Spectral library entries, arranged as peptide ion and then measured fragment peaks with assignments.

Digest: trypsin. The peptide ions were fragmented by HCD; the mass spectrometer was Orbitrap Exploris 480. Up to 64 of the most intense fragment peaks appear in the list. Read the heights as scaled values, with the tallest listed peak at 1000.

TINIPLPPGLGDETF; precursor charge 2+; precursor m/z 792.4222
<pre>
102.12 ... 75
104.80 ... 80
120.08 ... 231 <immonium F>
129.10 ... 194
136.06 ... 159
136.08 ... 138
137.33 ... 82
166.09 ... 112 <y(1)>
167.97 ... 73
168.25 ... 76
215.14 ... 157 <b(2)>
229.16 ... 91
229.71 ... 83
244.13 ... 129
267.13 ... 140 <y(2)>
279.14 ... 127
281.30 ... 74
329.18 ... 449 <b(3)>
375.18 ... 82
414.27 ... 102
428.04 ... 111
531.72 ... 87
539.33 ... 95 <b(5)>
666.31 ... 140
767.37 ... 112
772.32 ... 152
835.39 ... 96 <y(8)>
932.43 ... 1000 <y(9)>
</pre>
Estimated confidence: very strong